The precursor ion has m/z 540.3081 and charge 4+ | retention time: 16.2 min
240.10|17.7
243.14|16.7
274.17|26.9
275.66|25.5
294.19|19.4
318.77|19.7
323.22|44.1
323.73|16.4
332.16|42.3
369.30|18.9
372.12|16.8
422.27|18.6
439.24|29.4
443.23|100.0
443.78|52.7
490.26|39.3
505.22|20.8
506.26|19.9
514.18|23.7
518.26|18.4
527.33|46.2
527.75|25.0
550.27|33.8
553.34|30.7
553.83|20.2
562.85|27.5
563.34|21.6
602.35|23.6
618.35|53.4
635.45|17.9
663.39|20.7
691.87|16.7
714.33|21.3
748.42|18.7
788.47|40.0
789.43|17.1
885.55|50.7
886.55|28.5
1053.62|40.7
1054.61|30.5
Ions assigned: {"y8++": 443.23, "y5": 618.35, "y8": 885.55, "y10++": 527.33, "b5++": 332.16, "y10": 1053.62, "y7": 788.47, "y4": 490.26, "b4": 550.27, "b9++": 553.34, "y10 M+1": 1054.61, "y8 M+1": 886.55, "y11++": 562.85, "y2": 274.17, "b4++": 275.66, "b13++ or y6-NH3": 714.33, "b5": 663.39, "b2": 294.19, "y14++": 748.42, "b3": 422.27, "y10-H2O++ or b8++": 518.26, "a5": 635.45, "y7 M+1": 789.43, "y13++": 691.87}
Likeliest peptide: RHQKIIEEAPAPGIKSEVR, 99%
Modifications: none | Theoretical neutral mass: 2157.2018 Da | Mass error: +0.7 ppm | Explained intensity: 67% | Cleavages seen: 12 of 18 | Protein's organism: Homo sapiens | Residues the ladder does not order: R1-H2, P10-A11, G13-I14, S16-E17, V18-R19

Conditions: Sample species: Homo sapiens. Recorded for this sample: strain: HEK293A; material: cells; genotype: co-transfected NTD-RRP1B and CTD-PP1g split TurboID; treatment: biotin labeling; time: 4 h biotin labeling; extract: streptavidin affinity purification, on-bead digestion. The peptides come from proteins digested with trypsin. Instrument: LTQ Orbitrap, HCD. Fragment masses are of low resolution, good to about 0.5 m/z.